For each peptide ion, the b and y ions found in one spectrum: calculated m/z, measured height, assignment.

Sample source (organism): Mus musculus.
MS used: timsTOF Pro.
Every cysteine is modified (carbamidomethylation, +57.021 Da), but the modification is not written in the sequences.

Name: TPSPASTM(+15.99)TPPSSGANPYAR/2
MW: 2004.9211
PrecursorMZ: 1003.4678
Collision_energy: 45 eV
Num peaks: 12
383.193 47 b4
454.230 30 b5
506.272 36 y4
541.262 56 b6
620.315 39 y5
642.309 21 b7
748.374 27 y7
789.345 47 b8
835.406 27 y8
890.392 100 b9
922.438 47 y9
1019.490 19 y10

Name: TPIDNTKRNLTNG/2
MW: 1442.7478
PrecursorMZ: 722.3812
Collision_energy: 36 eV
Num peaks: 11
312.192 73 b3
427.219 33 b4
518.257 92 y5
541.262 68 b5
674.358 100 y6
770.404 65 b7
802.453 73 y7
903.501 86 y8
926.505 71 b8
1017.544 17 y9
1040.548 62 b9

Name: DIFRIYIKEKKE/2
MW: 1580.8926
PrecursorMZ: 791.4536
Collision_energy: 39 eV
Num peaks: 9
404.250 81 y3
532.288 37 b4
533.293 33 y4
645.372 100 b5
661.388 21 y5
808.435 58 b6
921.519 88 b7
1049.614 59 b8
1050.619 23 y8

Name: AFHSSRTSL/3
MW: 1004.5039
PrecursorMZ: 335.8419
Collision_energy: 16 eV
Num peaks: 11
320.182 24 y3
356.172 20 b3
394.196 31 b7 2+
394.206 28 y7 2+
437.712 91 b8 2+
467.741 100 y8 2+
476.283 26 y4
563.315 22 y5
650.347 25 y6
787.385 3 b7
787.406 17 y7

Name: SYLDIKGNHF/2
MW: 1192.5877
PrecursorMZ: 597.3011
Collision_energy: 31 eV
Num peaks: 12
303.145 58 y2
364.187 53 b3
474.210 52 y4
479.214 100 b4
592.298 41 b5
602.305 83 y5
715.389 36 y6
720.393 32 b6
830.416 81 y7
891.457 52 b8
943.500 75 y8
1028.516 32 b9

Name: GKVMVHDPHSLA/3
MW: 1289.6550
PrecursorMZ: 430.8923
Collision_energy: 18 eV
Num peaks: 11
384.197 100 b7 2+
416.233 49 b4
501.253 84 b9 2+
503.742 87 y9 2+
515.301 61 b5
524.283 52 y5
544.769 81 b10 2+
553.277 96 y10 2+
601.311 92 b11 2+
639.310 49 y6
767.387 65 b7

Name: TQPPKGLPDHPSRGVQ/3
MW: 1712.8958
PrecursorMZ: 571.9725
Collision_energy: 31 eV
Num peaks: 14
327.166 36 b3
390.709 48 y7 2+
496.749 64 y9 2+
546.299 31 y5
552.314 45 b5
581.802 86 y11 2+
643.352 95 y6
645.849 45 y12 2+
694.376 77 y13 2+
706.376 16 b13 2+
742.902 100 y14 2+
780.411 17 y7
895.438 32 y8
992.491 42 y9

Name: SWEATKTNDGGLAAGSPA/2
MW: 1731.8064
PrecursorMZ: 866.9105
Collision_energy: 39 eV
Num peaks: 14
331.161 59 y4
402.198 66 y5
403.161 97 b3
473.235 65 y6
474.198 100 b4
575.246 57 b5
586.320 23 y7
703.341 47 b6
804.389 64 b7
815.389 36 y10
918.432 71 b8
929.432 28 y11
1030.480 22 y12
1033.458 35 b9

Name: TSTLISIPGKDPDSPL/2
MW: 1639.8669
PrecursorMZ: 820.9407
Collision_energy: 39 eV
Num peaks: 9
403.219 85 b4
516.303 46 b5
528.266 100 y5
603.335 75 b6
643.293 59 y6
716.419 13 b7
828.410 23 y8
925.463 90 y9
1038.547 38 y10

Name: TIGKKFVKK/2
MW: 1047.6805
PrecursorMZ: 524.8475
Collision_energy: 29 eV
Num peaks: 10
374.276 40 y3
400.255 52 b4
521.345 89 y4
528.350 90 b5
649.440 47 y5
675.419 49 b6
774.487 49 b7
777.535 59 y6
834.556 100 y7
902.582 24 b8

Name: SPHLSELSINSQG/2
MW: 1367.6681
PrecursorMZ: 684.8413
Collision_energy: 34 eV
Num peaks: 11
322.151 90 b3
405.173 84 y4
435.235 59 b4
522.267 60 b5
605.289 40 y6
651.310 16 b6
718.373 84 y7
764.394 63 b7
851.426 76 b8
964.510 100 b9
1078.553 36 b10

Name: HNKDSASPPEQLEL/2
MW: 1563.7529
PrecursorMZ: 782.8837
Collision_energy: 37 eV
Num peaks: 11
374.229 15 y3
495.231 100 b4
502.287 63 y4
582.263 93 b5
728.383 43 y6
740.332 82 b7
825.435 65 y7
837.385 29 b8
912.467 65 y8
1063.480 11 b10
1070.536 44 y10

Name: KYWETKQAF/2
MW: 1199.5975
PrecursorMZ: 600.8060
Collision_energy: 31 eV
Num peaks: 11
365.182 47 y3
478.245 39 b3
594.325 100 y5
607.287 17 b4
708.335 17 b5
723.367 34 y6
836.430 9 b6
909.446 34 y7
964.489 16 b7
1035.526 16 b8
1072.510 36 y8